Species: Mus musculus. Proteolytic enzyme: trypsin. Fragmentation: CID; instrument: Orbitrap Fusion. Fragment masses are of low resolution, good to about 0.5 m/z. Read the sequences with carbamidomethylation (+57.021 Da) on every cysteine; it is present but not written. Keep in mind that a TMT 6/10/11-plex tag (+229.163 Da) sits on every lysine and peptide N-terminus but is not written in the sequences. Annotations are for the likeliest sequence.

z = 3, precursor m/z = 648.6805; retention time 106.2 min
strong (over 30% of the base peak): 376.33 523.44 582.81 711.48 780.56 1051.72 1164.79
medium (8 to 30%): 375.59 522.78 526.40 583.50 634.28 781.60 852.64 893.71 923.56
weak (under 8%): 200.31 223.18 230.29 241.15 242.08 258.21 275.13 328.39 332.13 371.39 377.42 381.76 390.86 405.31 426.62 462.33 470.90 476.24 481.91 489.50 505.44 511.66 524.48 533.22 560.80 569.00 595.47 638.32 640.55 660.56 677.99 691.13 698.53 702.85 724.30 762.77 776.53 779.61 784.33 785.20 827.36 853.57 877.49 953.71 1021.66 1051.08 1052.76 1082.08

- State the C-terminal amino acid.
  It is lysine (K).

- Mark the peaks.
  y1 at 376.33 | y2 at 523.44 | y4 at 780.56 | y5 at 893.71 | y6 at 1021.66 | b3 at 595.47 | b5 at 852.64 | b6 at 923.56 | b6++ at 462.33 | b7 at 1051.72 | b7++ at 526.40 | b8 at 1164.79 | b8++ at 582.81 | b10++ at 711.48 | y2-H2O at 505.44 | y3-H2O at 634.28 | y1 M+1 at 377.42 | y2 M+1 at 524.48 | y4 M+1 at 781.60 | b5 M+1 at 853.57 | b7 M+1 at 1052.76

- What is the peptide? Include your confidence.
  SMFEQAQIQEFK
Confidence: very high